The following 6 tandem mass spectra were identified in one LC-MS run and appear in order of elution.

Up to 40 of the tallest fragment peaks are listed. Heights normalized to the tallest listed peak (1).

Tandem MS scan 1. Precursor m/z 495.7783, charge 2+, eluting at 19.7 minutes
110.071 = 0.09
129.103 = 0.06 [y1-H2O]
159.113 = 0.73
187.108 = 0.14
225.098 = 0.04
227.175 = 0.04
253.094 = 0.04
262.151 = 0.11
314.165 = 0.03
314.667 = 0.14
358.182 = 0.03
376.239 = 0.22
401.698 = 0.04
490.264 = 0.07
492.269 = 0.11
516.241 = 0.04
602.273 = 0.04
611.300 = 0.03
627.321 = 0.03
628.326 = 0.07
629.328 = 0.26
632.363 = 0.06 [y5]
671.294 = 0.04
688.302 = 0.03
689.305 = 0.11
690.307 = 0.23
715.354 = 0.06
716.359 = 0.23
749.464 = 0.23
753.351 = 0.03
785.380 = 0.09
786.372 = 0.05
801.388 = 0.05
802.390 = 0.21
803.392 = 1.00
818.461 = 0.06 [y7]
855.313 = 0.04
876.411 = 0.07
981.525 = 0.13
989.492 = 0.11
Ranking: {"ATSVLKDEK": 0.90}
Precursor error: +2.7 ppm; Backbone bonds with an ion: 2 of 8; Order taken from the database: A1-T2, S3-V4, L5-K9

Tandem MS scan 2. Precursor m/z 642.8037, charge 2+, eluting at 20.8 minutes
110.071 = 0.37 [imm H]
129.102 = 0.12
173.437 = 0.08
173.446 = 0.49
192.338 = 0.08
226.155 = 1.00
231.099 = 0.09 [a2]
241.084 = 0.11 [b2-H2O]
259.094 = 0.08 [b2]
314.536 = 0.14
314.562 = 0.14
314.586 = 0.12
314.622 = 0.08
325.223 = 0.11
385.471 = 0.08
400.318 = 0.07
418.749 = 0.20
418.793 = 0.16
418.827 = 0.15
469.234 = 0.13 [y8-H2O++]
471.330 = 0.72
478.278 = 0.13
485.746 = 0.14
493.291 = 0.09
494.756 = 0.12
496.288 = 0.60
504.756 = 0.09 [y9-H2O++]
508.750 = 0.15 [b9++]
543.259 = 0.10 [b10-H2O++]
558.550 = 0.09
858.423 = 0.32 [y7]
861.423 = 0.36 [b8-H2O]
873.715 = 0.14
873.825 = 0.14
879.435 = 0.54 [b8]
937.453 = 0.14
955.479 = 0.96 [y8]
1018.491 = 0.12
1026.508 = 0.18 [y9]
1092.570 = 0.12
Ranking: {"EEAPPRAQHSY": 0.99}
Precursor error: +2.6 ppm; Backbone bonds with an ion: 5 of 10; Order taken from the database: P5-Q8, S10-Y11

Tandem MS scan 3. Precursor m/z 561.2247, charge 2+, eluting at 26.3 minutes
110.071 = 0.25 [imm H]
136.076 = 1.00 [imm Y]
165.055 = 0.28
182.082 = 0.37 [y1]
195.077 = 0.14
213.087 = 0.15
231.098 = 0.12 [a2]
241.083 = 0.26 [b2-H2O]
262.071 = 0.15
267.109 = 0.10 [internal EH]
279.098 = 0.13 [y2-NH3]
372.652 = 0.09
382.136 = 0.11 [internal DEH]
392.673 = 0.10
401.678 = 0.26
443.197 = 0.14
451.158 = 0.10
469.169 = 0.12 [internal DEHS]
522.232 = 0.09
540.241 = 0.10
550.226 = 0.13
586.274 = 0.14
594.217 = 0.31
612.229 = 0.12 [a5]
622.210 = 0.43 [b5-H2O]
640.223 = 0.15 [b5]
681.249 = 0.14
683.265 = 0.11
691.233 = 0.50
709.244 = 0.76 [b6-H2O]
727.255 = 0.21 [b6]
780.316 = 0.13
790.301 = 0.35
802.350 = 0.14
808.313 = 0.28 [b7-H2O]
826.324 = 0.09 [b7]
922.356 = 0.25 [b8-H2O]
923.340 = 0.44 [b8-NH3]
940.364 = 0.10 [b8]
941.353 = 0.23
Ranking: {"EEDEHSVNY": 0.99}
Precursor error: +3.5 ppm; Backbone bonds with an ion: 4 of 8; Order taken from the database: E1-H5

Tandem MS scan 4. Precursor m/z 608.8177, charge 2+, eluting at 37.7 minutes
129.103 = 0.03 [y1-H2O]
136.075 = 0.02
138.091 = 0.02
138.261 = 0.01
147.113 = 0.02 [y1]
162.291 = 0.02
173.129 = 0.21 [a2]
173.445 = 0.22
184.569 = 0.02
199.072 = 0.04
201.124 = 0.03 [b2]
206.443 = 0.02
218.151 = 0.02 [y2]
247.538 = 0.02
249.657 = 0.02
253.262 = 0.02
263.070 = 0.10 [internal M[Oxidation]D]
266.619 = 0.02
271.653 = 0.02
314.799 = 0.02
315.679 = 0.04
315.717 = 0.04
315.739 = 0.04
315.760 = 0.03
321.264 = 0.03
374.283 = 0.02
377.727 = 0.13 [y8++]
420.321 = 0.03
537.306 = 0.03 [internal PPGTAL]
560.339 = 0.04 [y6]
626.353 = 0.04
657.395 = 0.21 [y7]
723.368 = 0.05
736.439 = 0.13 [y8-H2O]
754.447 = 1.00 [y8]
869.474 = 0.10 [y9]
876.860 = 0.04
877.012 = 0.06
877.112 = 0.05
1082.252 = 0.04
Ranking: {"SLM[Oxidation]DPPGTALAK": 0.99}
Precursor error: +3.2 ppm; Backbone bonds with an ion: 7 of 11; Order taken from the database: S1-L2, G7-L10

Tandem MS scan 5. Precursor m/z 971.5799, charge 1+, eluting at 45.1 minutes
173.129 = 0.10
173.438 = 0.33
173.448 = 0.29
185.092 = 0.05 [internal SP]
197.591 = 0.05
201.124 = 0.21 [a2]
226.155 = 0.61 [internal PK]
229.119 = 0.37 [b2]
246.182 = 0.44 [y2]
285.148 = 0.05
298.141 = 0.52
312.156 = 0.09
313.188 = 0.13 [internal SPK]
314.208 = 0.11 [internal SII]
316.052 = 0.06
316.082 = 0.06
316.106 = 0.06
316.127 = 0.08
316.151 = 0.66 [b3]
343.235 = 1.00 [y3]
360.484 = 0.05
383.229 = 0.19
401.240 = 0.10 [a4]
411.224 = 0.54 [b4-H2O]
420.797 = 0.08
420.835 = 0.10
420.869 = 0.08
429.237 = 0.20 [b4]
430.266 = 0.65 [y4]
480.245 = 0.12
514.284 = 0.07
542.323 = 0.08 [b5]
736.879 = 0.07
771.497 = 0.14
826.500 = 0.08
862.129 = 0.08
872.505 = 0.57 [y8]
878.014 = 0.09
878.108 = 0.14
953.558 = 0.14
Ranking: {"VESIISPKV": 0.99}
Precursor error: +2.8 ppm; Backbone bonds with an ion: 7 of 8; Order taken from the database: K8-V9

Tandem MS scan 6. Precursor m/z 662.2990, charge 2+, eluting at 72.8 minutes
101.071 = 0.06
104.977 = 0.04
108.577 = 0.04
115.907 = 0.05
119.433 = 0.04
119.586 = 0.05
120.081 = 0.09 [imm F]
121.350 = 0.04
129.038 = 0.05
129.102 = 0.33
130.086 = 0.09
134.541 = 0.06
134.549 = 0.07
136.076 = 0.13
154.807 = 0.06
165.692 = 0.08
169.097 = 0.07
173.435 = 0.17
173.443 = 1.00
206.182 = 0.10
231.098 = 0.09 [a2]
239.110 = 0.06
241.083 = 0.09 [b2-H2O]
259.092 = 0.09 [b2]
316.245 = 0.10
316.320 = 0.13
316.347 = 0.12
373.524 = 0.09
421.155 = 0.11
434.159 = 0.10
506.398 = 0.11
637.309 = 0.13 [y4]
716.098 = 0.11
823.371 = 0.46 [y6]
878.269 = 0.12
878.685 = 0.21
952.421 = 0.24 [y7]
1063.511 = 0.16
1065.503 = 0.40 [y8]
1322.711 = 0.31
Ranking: {"EELEADEWRF": 0.90}
Precursor error: +4.2 ppm; Backbone bonds with an ion: 4 of 9; Order taken from the database: A5-D6, E7-F10

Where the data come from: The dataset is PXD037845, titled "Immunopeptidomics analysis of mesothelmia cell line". Sample from Homo sapiens. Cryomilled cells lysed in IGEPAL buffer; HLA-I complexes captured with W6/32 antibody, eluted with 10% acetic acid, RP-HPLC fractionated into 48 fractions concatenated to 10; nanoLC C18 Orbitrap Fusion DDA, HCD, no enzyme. No enzymatic digestion preceded the measurement of these peptides. The mass spectrometer used for acquisition was Orbitrap Fusion.